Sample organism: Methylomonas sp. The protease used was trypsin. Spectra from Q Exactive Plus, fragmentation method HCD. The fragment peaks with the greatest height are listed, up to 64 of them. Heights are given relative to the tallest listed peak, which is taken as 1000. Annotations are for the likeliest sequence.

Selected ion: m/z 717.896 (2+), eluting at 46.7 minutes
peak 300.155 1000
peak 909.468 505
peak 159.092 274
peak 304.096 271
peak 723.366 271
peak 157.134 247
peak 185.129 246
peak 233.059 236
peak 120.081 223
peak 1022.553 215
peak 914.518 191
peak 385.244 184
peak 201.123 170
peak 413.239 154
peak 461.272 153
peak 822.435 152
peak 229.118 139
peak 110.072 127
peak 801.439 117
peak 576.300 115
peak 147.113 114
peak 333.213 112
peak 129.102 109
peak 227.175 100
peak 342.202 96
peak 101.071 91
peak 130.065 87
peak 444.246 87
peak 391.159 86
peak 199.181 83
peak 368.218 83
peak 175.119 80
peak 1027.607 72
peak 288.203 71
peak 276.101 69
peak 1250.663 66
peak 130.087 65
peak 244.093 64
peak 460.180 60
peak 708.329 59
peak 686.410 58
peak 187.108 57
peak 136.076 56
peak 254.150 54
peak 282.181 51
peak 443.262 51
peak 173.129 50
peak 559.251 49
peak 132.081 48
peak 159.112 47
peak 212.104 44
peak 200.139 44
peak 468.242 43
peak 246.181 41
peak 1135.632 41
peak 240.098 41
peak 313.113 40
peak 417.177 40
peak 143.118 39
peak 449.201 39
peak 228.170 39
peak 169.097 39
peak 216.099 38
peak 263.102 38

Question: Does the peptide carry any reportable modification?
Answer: None.

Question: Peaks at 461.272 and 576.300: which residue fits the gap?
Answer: A difference of 115.028 is observed; it matches aspartate (D), residue mass 115.027.

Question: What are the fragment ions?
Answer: Imm-Q 101.07 | Imm-F 120.08 | y1-H2O 129.10 | y1-NH3 130.09 | y1 147.11 | a2 157.13 | int(SV-CO) 159.11 | int(SV-H2O) 169.10 | int(LS-CO) 173.13 | b2 185.13 | int(SV) 187.11 | int(LL-CO) 199.18 | int(LS) 201.12 | int(QS) 216.10 | int(LL) 227.18 | y2-H2O 228.17 | int(DL) 229.12 | int(DQ) 244.09 | y2 246.18 | int(FD) 263.10 | b3 300.16 | y3 333.21 | int(DLL) 342.20 | a4 385.24 | int(FDQ) 391.16 | b4 413.24 | y4-H2O 443.26 | y4-NH3 444.25 | int(SVFD) 449.20 | y4 461.27 | y5 576.30 | y6 723.37 | y7 822.44 | y8 909.47 | y9 1022.55 | y10 1135.63 | y11 1250.66

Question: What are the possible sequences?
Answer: LADLLSVFDQSVK (prob. 99%)